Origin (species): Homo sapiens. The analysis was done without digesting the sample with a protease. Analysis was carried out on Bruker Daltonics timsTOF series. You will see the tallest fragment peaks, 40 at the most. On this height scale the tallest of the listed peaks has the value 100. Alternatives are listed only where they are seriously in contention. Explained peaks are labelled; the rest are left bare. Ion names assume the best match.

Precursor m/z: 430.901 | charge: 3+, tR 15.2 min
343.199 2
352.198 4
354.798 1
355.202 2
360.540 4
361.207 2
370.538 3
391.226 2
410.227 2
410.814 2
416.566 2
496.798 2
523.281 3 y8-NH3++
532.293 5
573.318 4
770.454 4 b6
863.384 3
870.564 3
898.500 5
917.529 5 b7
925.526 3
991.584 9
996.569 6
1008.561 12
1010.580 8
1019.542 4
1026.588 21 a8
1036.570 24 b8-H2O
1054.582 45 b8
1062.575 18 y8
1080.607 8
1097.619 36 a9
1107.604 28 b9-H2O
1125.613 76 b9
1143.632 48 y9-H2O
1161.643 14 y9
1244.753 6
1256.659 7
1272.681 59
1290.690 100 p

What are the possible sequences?
EVTRKRFHAF, near certain

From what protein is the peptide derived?
Polyadenylate-binding protein-interacting protein 1 (PAIP1, Q9H074), residues 261 to 270.

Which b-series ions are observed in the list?
b6, b7, b8 and b9.

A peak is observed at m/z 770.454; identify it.
m/z 770.454: b6, the first 6 residues (EVTRKR), charge 1+.

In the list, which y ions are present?
y8 and y9.